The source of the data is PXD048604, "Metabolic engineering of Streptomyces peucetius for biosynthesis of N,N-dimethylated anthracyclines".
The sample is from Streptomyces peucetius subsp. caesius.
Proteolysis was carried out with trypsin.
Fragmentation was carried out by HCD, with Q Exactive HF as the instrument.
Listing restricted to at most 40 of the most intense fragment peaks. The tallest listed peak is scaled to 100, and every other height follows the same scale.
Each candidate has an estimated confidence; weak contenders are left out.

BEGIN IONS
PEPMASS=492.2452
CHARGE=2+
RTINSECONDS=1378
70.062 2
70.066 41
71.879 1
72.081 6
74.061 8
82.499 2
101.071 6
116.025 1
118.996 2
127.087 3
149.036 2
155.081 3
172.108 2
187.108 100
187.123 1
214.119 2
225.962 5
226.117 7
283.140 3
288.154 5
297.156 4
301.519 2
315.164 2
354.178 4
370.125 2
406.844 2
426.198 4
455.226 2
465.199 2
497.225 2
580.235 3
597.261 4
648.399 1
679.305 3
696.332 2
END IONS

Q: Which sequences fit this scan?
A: {"GPQAENVTPA": "confident"}

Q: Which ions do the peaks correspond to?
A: [(70.066, "Imm-P"), (72.081, "Imm-V"), (74.061, "Imm-T"), (101.071, "Imm-Q"), (127.087, "a2"), (155.081, "b2"), (187.108, "y2"), (214.119, "int. NV"), (226.117, "int. PQ"), (283.140, "b3"), (288.154, "y3"), (297.156, "int. PQA"), (315.164, "int. NVT"), (354.178, "b4"), (426.198, "int. PQAE"), (580.235, "b6-NH3"), (597.261, "b6"), (679.305, "b7-NH3"), (696.332, "b7")]

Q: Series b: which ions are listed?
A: b2, b3, b4, b6 and b7.

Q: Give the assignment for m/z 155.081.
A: It is b2 at m/z 155.081: the first 2 residues (GP), charge 1+.

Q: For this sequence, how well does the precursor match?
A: The m/z should be 492.2433 in theory, so the error is +3.9 ppm.

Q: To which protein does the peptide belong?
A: Cold-shock protein (OGH68_34050, A0ABY6IG76), residues 58 to 67 (other genes whose proteins hold it: 1).